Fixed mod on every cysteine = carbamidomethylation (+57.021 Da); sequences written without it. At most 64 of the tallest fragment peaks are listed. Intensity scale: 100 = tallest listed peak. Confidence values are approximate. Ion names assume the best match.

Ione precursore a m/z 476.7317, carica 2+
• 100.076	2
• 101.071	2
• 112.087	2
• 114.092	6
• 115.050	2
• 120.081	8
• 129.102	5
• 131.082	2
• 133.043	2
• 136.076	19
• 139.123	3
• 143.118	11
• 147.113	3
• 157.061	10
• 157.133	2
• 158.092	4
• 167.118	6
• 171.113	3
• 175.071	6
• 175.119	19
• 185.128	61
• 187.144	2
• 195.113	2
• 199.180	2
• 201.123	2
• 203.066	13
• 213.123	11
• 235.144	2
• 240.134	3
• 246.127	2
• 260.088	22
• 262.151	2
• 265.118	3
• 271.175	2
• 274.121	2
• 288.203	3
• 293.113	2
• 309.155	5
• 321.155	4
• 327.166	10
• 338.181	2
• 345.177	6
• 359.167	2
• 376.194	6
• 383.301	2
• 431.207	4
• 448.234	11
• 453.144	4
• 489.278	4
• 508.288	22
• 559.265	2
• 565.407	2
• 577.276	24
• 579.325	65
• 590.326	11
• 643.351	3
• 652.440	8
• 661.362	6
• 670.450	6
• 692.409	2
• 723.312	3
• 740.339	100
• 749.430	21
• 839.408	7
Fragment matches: 175.119 y_1 +R | 288.203 y_2 +L | 448.234 y_3 +C | 577.276 y_4 +E | 740.339 y_5 +Y | 839.408 y_6 +V | 213.123 b_2 +(ac)-AV | 158.092 y_1-NH3 | 271.175 y_2-NH3 | 431.207 y_3-NH3 | 559.265 y_4-H2O | 723.312 y_5-NH3 | 195.113 b_2-H2O | 185.128 a_2 | 246.127 internal CL-CO | 265.118 internal YE-CO | 274.121 internal CL | 293.113 internal YE | 453.144 internal YEC | 112.087 imm. R-NH3 | 133.043 imm. C(cam) | 136.076 imm. Y
Match: (ac)-AVYECLR
Probability: 85%
Not ruled out: none close
PTMs: acetylation on the N-terminus
Measured neutral mass: 951.449 Da

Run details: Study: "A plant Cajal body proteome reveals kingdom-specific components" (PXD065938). The sample analysed here came from Nicotiana benthamiana. Conditions of this sample: material: leaf; extract: streptavidin-enriched biotinylated proteins; treatment: biotin labelling; method: Q Exactive HF, top7; pooled peak list. Proteins were cut into peptides with trypsin. Peaks come from MaxQuant's processed lists, in which most multiply charged fragments are given as 1+.